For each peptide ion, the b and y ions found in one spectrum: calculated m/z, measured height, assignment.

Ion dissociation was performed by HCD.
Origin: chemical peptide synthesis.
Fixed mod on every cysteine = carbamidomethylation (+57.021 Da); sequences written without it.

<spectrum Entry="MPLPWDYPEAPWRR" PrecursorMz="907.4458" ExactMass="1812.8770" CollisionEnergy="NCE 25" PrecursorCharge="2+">
<mz_values>1074.548 740.344 537.778 736.857 793.399 175.119 685.389 342.185</mz_values>
<intensity_values>100 91 27 27 27 18 18 9</intensity_values>
<annotation>"y(8)+" "b(6)+" "y(8)++" "y(11)++" "y(12)++" "y(1)+" "y(5)+" "b(3)+"</annotation>
</spectrum>

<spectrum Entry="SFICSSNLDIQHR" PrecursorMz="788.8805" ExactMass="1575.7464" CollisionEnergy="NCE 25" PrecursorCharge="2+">
<mz_values>671.830 1229.569 615.288 1069.538 235.108 982.506 668.347 440.236 553.320 348.192 781.432 895.474 312.178 175.119 1024.440 508.222 1342.653 909.413 1402.642 745.364 535.273 682.286 1265.583</mz_values>
<intensity_values>100 98 86 75 59 48 41 34 33 30 28 28 26 21 17 16 16 13 12 5 3 3 3</intensity_values>
<annotation>"y(11)++" "y(10)+" "y(10)++" "y(9)+" "b(2)+" "y(8)+" "y(5)+" "y(3)+" "y(4)+" "b(3)+" "y(6)+" "y(7)+" "y(2)+" "y(1)+" "b(9)+" "b(4)+" "y(11)+" "b(8)+" "b(12)+" "y(12)++" "y(9)++" "b(6)+" "b(11)+"</annotation>
</spectrum>

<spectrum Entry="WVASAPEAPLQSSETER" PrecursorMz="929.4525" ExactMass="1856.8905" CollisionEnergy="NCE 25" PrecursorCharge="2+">
<mz_values>1343.644 1046.511 286.155 515.261 357.192 672.326 444.224 1117.548 1414.681 1572.750 812.394 1501.713 707.844 175.119 621.284 786.879 836.374 1246.591 405.209 741.357 304.162 534.252 559.278 949.458</mz_values>
<intensity_values>100 52 50 37 33 26 16 13 8 8 7 7 6 5 5 5 5 5 4 4 2 2 2 1</intensity_values>
<annotation>"y(12)+" "y(9)+" "b(2)+" "b(5)+" "b(3)+" "y(12)++" "b(4)+" "y(10)+" "y(13)+" "y(15)+" "b(8)+" "y(14)+" "y(13)++" "y(1)+" "y(5)+" "y(15)++" "y(7)+" "y(11)+" "y(3)+" "b(7)+" "y(2)+" "y(4)+" "y(10)++" "y(8)+"</annotation>
</spectrum>

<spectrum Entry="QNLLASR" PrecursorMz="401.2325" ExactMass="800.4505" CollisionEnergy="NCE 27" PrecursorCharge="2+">
<mz_values>333.188 446.272 559.356 262.151 673.399 175.119 243.109 356.193 223.640 280.182</mz_values>
<intensity_values>100 66 37 20 11 10 10 5 2 2</intensity_values>
<annotation>"y(3)+" "y(4)+" "y(5)+" "y(2)+" "y(6)+" "y(1)+" "b(2)+" "b(3)+" "y(4)++" "y(5)++"</annotation>
</spectrum>

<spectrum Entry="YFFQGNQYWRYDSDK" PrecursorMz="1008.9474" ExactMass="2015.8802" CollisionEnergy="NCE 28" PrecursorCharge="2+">
<mz_values>853.882 311.139 349.172 1431.629 780.347 927.416 1668.723 1132.506 969.442 783.363 1559.687 147.113 1390.633 627.262 1706.756 262.140 935.895 458.207 1260.564 1374.607 1870.782 464.199 1553.696 586.266 716.318 885.389 834.865 643.287 757.330</mz_values>
<intensity_values>100 54 49 47 31 30 30 24 23 20 19 16 15 14 14 13 13 12 10 10 10 9 8 6 6 6 4 3 3</intensity_values>
<annotation>"y(13)++" "b(2)+" "y(3)+" "y(11)+" "y(12)++" "y(14)++" "b(12)+" "y(8)+" "y(7)+" "y(6)+" "y(12)+" "y(1)+" "b(10)+" "y(5)+" "y(13)+" "y(2)+" "b(14)++" "b(3)+" "y(9)+" "y(10)+" "b(14)+" "y(4)+" "b(11)+" "b(4)+" "y(11)++" "b(7)+" "b(12)++" "b(5)+" "b(6)+"</annotation>
</spectrum>